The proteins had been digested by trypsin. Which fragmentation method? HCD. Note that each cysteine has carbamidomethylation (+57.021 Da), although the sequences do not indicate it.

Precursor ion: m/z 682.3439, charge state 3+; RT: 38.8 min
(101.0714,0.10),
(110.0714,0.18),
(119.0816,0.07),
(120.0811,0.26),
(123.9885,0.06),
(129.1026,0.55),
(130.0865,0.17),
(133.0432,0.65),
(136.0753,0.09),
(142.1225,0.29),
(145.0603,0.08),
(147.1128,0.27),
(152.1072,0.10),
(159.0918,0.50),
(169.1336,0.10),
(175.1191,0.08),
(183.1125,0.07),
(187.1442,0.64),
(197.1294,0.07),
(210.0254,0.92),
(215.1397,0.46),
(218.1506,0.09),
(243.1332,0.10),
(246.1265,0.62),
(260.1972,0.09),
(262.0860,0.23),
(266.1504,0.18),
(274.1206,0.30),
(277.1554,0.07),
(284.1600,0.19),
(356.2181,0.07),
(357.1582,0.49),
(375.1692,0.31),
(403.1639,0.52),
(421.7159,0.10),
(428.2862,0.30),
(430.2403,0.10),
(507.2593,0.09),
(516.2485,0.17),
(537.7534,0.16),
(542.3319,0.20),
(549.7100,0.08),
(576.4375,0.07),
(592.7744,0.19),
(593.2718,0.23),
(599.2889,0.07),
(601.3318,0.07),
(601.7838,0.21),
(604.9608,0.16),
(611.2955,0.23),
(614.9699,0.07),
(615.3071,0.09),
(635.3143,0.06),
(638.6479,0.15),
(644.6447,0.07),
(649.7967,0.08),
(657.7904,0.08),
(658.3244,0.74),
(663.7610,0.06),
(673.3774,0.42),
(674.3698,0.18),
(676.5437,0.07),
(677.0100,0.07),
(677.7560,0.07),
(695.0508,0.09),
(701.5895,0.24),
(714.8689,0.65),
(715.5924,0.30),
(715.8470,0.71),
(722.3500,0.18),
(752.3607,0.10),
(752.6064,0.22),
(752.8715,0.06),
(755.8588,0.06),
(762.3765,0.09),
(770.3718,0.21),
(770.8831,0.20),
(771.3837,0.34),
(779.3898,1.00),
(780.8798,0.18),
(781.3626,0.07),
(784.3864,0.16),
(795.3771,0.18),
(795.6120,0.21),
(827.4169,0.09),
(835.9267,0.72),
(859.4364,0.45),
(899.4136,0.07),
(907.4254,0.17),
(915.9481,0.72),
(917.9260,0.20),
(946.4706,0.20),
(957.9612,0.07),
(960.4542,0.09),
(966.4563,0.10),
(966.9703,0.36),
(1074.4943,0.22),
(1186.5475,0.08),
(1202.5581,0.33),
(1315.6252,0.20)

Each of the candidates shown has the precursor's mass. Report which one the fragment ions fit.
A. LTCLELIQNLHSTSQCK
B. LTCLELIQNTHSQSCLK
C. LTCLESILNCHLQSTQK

B fits best.

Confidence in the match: 99%
Peak assignments: y1 +K (147.1128), y2 +L (260.1972), y4 +SC (507.2593), y5 +Q (635.3143), y6 +S (722.3500), y8 +TH (960.4542), y9 +N (1074.4943), y9++ (537.7534), y10 +Q (1202.5581), y10++ (601.7838), y11 +I (1315.6252), y11++ (658.3244), y12++ +L (714.8689), y13++ +E (779.3898), y14++ +L (835.9267), y15++ +C (915.9481), y16++ +T (966.4563), y16+++ (644.6447), b2 +LT (215.1397), b3 +C (375.1692), y1-H2O (129.1026), y1-NH3 (130.0865), y10-H2O++ (592.7744), y10-NH3++ (593.2718), y13-H2O++ (770.3718), y13-NH3++ (770.8831), y14-NH3++ (827.4169), y15-NH3++ (907.4254), y16-NH3++ (957.9612), b2-H2O (197.1294), b3-H2O (357.1582), b5-H2O (599.2889), a2 (187.1442), LE internal (243.1332), CL-CO internal (246.1265), TC internal (262.0860), CL internal (274.1206), LEL internal (356.2181), CLE internal (403.1639), CLEL internal (516.2485), imm(Q) (101.0714), imm(H) (110.0714), imm(C(cam)) (133.0432), y13-NH3++ isotope (771.3837)